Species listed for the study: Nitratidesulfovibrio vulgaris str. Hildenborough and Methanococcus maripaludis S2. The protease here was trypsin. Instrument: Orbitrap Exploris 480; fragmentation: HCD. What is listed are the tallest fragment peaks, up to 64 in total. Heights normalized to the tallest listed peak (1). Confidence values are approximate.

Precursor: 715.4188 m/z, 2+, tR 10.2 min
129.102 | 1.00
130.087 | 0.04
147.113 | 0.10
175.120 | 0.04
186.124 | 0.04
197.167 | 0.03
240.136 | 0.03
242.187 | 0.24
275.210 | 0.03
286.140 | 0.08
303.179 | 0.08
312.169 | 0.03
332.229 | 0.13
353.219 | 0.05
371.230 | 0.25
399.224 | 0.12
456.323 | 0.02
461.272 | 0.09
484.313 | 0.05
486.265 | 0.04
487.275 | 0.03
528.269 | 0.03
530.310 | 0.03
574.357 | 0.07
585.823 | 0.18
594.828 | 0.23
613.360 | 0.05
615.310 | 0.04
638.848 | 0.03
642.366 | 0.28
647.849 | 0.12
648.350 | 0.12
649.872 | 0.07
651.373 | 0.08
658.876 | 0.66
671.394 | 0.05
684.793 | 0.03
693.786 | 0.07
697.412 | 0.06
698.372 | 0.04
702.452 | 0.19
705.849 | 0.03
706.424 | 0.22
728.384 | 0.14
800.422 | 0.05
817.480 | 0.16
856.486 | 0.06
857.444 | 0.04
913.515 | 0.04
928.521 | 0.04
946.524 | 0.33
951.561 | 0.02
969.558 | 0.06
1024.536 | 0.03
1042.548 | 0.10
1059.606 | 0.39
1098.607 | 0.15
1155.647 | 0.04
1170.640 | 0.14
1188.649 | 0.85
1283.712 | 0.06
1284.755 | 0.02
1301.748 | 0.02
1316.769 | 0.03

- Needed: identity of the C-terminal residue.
  Lysine (K)

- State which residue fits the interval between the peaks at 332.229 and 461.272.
  The gap is 129.043, which matches glutamate (E), residue mass 129.043.

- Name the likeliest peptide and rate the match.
  IKEIEDKIEGKK
Conf.: secure, 99%
Not ruled out: -

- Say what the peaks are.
  147.113,y_1
275.210,y_2
332.229,y_3
461.272,y_4
574.357,y_5
702.452,y_6
817.480,y_7
946.524,y_8
1059.606,y_9
530.310,y_9^2+
1188.649,y_10
594.828,y_10^2+
658.876,y_11^2+
242.187,b_2
371.230,b_3
484.313,b_4
613.360,b_5
728.384,b_6
856.486,b_7
969.558,b_8
1098.607,b_9
1283.712,b_11
642.366,b_11^2+
129.102,y_1-18
130.087,y_1-17
1170.640,y_10-18
585.823,y_10-18^2+
649.872,y_11-18^2+
353.219,b_3-18
951.561,b_8-18
456.323,a_4
186.124,int GK